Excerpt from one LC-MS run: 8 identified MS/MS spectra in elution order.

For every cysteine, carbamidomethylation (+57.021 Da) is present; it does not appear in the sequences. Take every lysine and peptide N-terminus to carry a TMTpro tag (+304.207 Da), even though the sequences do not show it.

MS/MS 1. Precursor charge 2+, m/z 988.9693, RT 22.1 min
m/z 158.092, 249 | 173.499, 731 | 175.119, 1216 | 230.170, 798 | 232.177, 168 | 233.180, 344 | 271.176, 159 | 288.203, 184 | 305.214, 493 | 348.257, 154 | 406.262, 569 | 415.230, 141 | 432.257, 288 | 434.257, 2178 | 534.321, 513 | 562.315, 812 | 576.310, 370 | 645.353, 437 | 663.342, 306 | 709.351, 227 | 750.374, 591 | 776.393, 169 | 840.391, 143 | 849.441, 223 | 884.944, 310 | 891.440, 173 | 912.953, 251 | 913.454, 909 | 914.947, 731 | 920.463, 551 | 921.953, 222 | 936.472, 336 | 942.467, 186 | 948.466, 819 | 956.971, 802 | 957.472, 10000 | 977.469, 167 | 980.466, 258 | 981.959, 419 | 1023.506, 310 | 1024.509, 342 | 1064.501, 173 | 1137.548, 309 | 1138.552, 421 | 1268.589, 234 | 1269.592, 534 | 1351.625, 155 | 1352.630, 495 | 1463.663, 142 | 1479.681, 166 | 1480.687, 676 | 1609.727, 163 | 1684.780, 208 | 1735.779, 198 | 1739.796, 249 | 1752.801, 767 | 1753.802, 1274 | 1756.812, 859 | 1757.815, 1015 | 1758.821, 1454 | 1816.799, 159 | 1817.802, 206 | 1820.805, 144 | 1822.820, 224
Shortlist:
  EQM(ox)MNSSVSSGSGSLR	0.99
Monoisotopic mass: 1975.9264 Da
Precursor neutral mass: 1975.924 Da
Interpreted peaks: b1 (434.257), y1 (175.119), b2 (562.315), prec-CH4SO++ (956.971), y8 (750.374), a1 (406.262), a2 (534.321), tag ion (305.214), b3-CH4SO (645.353), y12 13C (1138.552), y6 (576.310), y11 13C (1024.509), y10 (936.472), y11 (1023.506), y12 (1137.548), y7 (663.342), y4 (432.257), prec-NH3++ (980.466), y1-NH3 (158.092), y13 (1268.589), b3 (709.351), y9 (849.441), y2 (288.203), b7-CH4SO (1064.501), b4-CH4SO (776.393), b6-CH4SO (977.469), y15-CH4SO (1479.681), y2-NH3 (271.176), y14-CH4SO (1351.625), b4 (840.391), y4-NH3 (415.230)

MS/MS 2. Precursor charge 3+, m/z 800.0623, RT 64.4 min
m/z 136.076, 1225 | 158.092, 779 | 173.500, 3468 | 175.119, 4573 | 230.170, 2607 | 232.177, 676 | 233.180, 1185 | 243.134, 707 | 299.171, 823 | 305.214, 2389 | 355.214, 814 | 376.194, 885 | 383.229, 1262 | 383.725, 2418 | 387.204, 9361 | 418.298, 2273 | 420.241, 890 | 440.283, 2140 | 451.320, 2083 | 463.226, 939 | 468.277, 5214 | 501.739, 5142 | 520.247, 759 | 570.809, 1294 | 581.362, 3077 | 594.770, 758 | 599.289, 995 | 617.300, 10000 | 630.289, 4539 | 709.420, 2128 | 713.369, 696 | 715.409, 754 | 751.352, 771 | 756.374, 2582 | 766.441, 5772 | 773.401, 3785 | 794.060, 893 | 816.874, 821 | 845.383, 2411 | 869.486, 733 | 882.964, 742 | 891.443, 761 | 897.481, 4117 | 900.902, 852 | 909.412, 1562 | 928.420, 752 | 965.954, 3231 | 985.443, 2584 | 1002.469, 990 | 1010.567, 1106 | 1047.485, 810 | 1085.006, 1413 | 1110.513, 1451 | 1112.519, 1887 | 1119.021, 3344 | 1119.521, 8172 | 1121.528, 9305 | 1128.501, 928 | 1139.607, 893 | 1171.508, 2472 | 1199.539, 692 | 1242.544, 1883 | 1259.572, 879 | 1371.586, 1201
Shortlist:
  YLQGMLEAGEGGDRPGSGGSR	0.99
Monoisotopic mass: 2397.1668 Da
Precursor neutral mass: 2397.165 Da
Interpreted peaks: y7 (617.300), y8++ (387.204), b4 (766.441), b1 (468.277), y11++ (501.739), y1 (175.119), y14++ (630.289), b5 (897.481), y8 (773.401), y20++ (965.954), b2 (581.362), y11-NH3 (985.443), y8-NH3 (756.374), y13-NH3 (1171.508), y18++ (845.383), tag ion (305.214), a1 (440.283), b3 (709.420), y14-NH3 (1242.544), y19++ (909.412), Y immonium (136.076), y15-NH3 (1371.586), b6 (1010.567), y7-H2O (599.289), y11 (1002.469), y5 (463.226), prec-H2O+++ (794.060), b7 (1139.607), y4 (376.194), y14 (1259.572), y19-NH3++ (900.902), int. LQG (299.171), y17++ (816.874), y1-NH3 (158.092), y16++ (751.352), b14++ (891.443), y6 (520.247), y13++ (594.770), y10-NH3 (928.420), a5 (869.486), int. LE (243.134)

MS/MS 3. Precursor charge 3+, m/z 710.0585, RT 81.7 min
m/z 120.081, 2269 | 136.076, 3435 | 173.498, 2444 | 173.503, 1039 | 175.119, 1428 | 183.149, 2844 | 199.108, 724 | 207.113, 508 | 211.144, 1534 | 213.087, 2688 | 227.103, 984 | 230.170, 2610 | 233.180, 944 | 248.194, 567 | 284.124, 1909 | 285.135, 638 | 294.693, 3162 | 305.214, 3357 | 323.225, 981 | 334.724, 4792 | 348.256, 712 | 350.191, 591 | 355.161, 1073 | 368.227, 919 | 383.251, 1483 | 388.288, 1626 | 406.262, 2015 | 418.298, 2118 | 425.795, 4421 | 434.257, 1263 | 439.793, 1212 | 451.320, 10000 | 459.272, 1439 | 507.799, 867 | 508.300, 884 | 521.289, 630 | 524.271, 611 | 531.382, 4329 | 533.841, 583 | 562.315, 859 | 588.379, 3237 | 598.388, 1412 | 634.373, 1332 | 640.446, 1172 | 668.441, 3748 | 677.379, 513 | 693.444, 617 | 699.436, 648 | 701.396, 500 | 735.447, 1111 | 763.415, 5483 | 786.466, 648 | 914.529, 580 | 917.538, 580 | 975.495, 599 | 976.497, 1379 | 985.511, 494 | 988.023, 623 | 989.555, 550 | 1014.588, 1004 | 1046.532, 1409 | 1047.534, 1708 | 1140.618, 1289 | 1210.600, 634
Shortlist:
  ESLEPDAYALFHK	0.99
Monoisotopic mass: 2127.1498 Da
Protein's organism: Rattus norvegicus
Precursor neutral mass: 2127.154 Da
Interpreted peaks: y1 (451.320), b4 (763.415), Y immonium (136.076), tag ion (305.214), y2 (588.379), y2++ (294.693), F immonium (120.081), a1 (406.262), int. PDA (284.124), b7 13C (1047.534), b7 (1046.532), b3 (634.373), b1 (434.257), y3 (735.447), y3++ (368.227), b2 (521.289), b6 (975.495)

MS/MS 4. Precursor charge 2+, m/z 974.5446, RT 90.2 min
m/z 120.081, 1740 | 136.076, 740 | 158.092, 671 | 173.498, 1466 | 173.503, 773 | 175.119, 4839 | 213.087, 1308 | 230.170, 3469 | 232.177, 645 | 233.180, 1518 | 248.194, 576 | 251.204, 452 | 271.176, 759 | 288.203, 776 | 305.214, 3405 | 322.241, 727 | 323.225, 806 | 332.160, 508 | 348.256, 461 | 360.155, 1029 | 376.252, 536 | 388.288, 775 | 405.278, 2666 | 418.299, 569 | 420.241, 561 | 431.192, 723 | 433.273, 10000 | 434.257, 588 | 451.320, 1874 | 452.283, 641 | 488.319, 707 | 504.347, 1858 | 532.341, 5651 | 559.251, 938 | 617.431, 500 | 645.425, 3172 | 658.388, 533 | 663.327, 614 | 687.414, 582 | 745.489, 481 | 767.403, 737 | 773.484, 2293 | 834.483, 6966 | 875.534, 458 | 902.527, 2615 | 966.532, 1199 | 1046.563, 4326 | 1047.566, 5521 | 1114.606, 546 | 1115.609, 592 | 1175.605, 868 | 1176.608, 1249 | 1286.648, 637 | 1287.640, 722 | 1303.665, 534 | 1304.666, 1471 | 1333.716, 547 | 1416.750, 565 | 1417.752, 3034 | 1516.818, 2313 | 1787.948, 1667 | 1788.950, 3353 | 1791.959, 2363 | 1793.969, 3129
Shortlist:
  QVLQEPDFAQSLLR	0.99
Monoisotopic mass: 1947.0750 Da
Protein's organism: Rattus norvegicus
Precursor neutral mass: 1947.075 Da
Interpreted peaks: b1 (433.273), y7 (834.483), b2 (532.341), y9 13C (1047.566), y1 (175.119), y9 (1046.563), tag ion (305.214), b3 (645.425), a1 (405.278), b5 (902.527), b4 (773.484), a2 (504.347), F immonium (120.081), int. PD (213.087), y10 13C (1176.608), int. PDF (360.155), int. PDFAQ (559.251), y10 (1175.605), y2 (288.203), y2-NH3 (271.176), int. PDFA (431.192), y11-NH3 13C (1287.640), y4 (488.319), y1-NH3 (158.092), y11-NH3 (1286.648), b7 13C (1115.609), y6 (687.414), y12 (1416.750), b7 (1114.606), y11 (1303.665), a3 (617.431), a4 (745.489)

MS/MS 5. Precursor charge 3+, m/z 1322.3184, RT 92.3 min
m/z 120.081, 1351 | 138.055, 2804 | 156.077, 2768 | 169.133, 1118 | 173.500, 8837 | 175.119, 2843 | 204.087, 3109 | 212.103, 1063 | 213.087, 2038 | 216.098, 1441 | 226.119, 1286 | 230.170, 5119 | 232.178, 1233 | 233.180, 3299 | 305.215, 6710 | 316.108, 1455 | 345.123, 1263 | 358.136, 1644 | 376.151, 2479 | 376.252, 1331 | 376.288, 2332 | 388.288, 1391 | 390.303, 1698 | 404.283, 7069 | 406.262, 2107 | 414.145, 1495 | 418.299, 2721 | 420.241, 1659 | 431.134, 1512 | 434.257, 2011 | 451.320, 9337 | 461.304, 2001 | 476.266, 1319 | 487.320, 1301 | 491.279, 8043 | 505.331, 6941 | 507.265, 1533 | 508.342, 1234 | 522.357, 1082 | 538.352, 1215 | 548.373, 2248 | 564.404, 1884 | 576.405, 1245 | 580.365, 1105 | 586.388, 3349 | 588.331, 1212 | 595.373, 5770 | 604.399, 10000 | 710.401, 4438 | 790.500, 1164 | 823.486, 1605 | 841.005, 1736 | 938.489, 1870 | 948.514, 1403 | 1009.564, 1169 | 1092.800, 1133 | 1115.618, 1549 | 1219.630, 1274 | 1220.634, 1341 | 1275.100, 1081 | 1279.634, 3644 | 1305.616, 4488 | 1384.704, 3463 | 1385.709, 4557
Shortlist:
  VTVPSCPSSPCSSVTSSTENLVPDYWIDGSK	0.90
Monoisotopic mass: 3963.9367 Da
Precursor neutral mass: 3963.933 Da
Interpreted peaks: b3 (604.399), y1 (451.320), b1 (404.283), b2 (505.331), tag ion (305.215), y3 (595.373), y9 13C (1385.709), y4 (710.401), y9 (1384.704), b3-H2O (586.388), int. PDY (376.151), a1 (376.288), y5 (823.486), b6 (948.514), b9 13C (1220.634), b2-H2O (487.320), b9 (1219.630), int. PSC (345.123), a3 (576.405), y2 (538.352), y6 (1009.564)

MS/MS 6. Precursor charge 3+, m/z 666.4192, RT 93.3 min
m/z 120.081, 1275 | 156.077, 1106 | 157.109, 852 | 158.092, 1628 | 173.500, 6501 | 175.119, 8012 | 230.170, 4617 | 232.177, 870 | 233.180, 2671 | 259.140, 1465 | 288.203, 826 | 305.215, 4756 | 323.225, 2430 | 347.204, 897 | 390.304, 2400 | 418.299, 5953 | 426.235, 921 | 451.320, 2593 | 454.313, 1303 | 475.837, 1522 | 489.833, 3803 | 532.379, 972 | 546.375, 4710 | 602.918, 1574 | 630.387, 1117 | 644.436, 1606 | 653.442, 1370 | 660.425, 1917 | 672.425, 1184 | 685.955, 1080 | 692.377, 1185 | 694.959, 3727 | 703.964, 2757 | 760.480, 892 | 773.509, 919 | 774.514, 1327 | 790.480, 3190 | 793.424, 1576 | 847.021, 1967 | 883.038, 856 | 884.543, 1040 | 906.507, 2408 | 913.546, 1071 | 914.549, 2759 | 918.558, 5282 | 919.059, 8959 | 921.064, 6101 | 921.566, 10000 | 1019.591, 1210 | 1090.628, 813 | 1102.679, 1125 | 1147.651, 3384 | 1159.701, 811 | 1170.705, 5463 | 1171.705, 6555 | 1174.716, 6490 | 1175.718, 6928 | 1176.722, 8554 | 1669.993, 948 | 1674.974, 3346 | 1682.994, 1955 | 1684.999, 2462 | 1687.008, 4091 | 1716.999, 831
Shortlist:
  LKGAILTTMLATR	0.99
Monoisotopic mass: 1996.2364 Da
Precursor neutral mass: 1996.236 Da
Interpreted peaks: y1 (175.119), b1 (418.299), tag ion (305.215), b5++ (546.375), b4++ (489.833), b8-H2O++ (694.959), y11 (1147.651), y12++ (790.480), b8++ (703.964), y8 (906.507), a1 (390.304), y1-NH3 (158.092), b7-H2O++ (644.436), y7 (793.424), b6++ (602.918), y2-NH3 (259.140), b7++ (653.442), b3++ (454.313), y9 (1019.591), y6 (692.377), y3 (347.204), b9-H2O++ (760.480), y1-H2O (157.109), y10 (1090.628)

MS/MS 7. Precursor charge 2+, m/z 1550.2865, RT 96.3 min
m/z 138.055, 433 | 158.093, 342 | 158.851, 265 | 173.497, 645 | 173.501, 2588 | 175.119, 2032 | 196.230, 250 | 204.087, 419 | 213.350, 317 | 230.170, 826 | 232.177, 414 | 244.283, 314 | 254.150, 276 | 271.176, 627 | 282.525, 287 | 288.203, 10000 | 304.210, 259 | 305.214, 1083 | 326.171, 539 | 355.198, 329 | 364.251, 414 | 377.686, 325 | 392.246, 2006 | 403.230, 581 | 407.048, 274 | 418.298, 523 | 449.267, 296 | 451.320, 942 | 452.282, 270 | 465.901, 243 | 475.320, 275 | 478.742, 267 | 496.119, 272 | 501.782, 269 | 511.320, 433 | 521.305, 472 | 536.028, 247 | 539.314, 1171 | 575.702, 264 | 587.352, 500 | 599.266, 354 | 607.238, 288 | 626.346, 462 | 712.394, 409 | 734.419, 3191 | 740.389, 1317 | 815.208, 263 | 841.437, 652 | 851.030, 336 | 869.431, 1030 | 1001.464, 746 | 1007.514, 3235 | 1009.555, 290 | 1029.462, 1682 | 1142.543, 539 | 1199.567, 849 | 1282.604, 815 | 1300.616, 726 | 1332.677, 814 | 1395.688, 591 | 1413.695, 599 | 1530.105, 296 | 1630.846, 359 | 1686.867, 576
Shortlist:
  SFSNECLGTIGPVTPLDASDFALDIR	0.99
Monoisotopic mass: 3098.5555 Da
Protein's organism: Rattus norvegicus
Precursor neutral mass: 3098.558 Da
Interpreted peaks: y2 (288.203), y9 (1007.514), y6 (734.419), y1 (175.119), b1 (392.246), b6 (1029.462), b4 (740.389), b2 (539.314), tag ion (305.214), b5 (869.431), b8 (1199.567), b9-H2O (1282.604), y12 (1332.677), a6 (1001.464), b9 (1300.616), a5 (841.437), y2-NH3 (271.176), b10 (1413.695), b10-H2O (1395.688), y3 (403.230), y16 (1686.867), b7 (1142.543), int. PLD (326.171), y5 (587.352), b2-H2O (521.305), b3 (626.346), a2 (511.320), a1 (364.251), a4 (712.394), int. PLDASD (599.266), y1-NH3 (158.093), int. GPVT (355.198), int. GPV (254.150)

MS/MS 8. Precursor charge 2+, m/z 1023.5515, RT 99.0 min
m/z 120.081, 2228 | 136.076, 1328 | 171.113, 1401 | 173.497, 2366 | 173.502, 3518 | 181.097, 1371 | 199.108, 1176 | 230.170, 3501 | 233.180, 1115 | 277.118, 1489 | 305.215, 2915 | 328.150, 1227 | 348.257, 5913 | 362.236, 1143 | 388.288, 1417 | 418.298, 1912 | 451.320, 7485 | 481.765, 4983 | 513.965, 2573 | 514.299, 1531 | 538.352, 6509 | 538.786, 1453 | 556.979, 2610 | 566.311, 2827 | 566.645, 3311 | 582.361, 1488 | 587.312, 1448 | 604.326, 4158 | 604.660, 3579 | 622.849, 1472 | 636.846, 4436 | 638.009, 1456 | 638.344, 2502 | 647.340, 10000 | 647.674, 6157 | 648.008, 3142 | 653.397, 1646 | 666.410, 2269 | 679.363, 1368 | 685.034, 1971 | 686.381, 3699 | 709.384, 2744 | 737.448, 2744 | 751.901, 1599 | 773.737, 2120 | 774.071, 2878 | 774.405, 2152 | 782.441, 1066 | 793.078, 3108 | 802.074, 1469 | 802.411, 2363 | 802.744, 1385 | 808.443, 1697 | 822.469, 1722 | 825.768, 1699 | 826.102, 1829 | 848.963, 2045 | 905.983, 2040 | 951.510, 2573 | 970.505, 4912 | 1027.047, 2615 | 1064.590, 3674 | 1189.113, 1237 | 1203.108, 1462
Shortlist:
  GFEALEALEEAMK	0.90
Monoisotopic mass: 2045.1000 Da
Protein's organism: Rattus norvegicus
Precursor neutral mass: 2045.088 Da
Interpreted peaks: y1 (451.320), tag ion (305.215), b4 (709.384), b6 (951.510), b3 (638.344), F immonium (120.081), b5 (822.469), y3 (653.397), y2 (582.361), b1 (362.236), y4 (782.441)

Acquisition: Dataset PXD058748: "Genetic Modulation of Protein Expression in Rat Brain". Species: Rattus norvegicus. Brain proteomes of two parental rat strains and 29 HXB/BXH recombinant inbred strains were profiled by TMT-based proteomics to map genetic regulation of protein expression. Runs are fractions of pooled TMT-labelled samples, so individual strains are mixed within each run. The sample: material: whole brain. Protein digestion was performed with trypsin. Which instrument and fragmentation? Orbitrap Fusion and HCD.